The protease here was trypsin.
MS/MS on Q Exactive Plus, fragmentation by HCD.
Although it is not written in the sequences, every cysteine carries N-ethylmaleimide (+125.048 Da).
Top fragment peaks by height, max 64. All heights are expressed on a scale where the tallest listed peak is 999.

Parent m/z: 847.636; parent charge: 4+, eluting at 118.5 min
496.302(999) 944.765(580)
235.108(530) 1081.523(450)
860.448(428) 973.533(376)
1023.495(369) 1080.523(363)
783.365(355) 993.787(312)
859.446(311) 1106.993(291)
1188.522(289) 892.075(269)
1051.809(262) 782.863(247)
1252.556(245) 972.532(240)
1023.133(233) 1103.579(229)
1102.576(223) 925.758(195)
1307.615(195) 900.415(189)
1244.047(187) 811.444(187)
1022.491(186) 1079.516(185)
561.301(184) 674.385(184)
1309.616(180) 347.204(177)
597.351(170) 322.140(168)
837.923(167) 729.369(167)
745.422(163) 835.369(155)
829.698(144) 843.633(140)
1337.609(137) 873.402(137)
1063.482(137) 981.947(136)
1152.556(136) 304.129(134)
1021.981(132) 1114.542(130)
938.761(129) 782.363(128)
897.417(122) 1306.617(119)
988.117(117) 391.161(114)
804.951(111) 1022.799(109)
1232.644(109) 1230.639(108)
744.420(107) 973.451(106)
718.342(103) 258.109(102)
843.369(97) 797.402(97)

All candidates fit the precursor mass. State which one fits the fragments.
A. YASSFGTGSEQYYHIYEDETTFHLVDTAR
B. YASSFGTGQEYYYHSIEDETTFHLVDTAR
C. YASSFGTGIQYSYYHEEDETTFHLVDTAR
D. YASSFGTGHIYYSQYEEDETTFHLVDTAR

Chosen: C (YASSFGTGIQYSYYHEEDETTFHLVDTAR).

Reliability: near certain, 99%
Assigned peaks: 347.204: y3 +TAR | 561.301: y5 +VD | 674.385: y6 +L | 811.444: y7 +H | 900.415: y15^2 | 981.947: y16^2 +Y | 1063.482: y17^2 +Y | 1106.993: y18^2 +S | 1188.522: y19^2 +Y | 1252.556: y20^2 +Q | 835.369: y20^3 | 1337.609: y22^2 +GI | 892.075: y22^3 | 925.758: y23^3 +T | 944.765: y24^3 +G | 993.787: y25^3 +F | 1022.799: y26^3 +S | 1051.809: y27^3 +S | 235.108: b2 +YA | 322.140: b3 +S | 1244.047: y20-NH3^2 | 304.129: b3-H2O | 391.161: b4-H2O | 843.369: p-NH3^4 | 1023.133: y26^3 13C